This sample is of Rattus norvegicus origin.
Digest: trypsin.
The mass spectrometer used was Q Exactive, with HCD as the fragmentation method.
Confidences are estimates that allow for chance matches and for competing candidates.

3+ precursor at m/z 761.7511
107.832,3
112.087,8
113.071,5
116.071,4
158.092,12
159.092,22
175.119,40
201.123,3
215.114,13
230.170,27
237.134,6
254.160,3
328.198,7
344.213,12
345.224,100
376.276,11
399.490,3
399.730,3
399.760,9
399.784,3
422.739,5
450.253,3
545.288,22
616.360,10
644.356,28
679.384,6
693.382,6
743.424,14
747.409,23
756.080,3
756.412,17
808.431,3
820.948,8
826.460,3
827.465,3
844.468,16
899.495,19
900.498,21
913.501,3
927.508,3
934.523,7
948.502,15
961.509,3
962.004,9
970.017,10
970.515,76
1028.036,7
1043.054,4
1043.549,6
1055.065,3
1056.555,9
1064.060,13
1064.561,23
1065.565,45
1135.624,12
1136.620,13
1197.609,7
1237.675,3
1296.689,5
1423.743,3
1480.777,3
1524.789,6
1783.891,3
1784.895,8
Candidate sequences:
1. [+229.1629]-NSNVVTWTPRPGATLDLGR, probability 90%
PTMs: a TMT 6/10/11-plex tag on the N-terminus; Formula: C97[13C]4H164N29[15N]O30; Monoisotopic mass: 2282.2334 Da; Precursor error: -0.9 ppm; Backbone bonds with an ion: 8 of 18; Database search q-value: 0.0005; Protein match: Cytidine monophosphate-N-acetylneuraminic acid hydroxylase (Cmah, F1LNX8); Organism: Rattus norvegicus; Residues the ladder does not order: S2-N3, W7-R10, P11-D16, L17-G18
Explained peaks: y1 (175.119); y3 (345.224); y9 (899.495); y9²⁺ (450.253); y18²⁺ (970.515); b1 (344.213); b3 (545.288); b4 (644.356); b5 (743.424); b6 (844.468); b16²⁺ (970.017); b18²⁺ (1055.065); y1-NH3 (158.092); y2-NH3 (215.114); y3-NH3 (328.198); y11-NH3 (1135.624); y18-NH3²⁺ (962.004); b6-H2O (826.460); b16-NH3²⁺ (961.509); a4 (616.360); prec-NH3³⁺ (756.080); int VT (201.123); int PR (254.160); imm R-NH3 (112.087); imm W (159.092); intact tag (230.170); b6-H2O isotope (827.465); y9 isotope (900.498); y11-NH3 isotope (1136.620)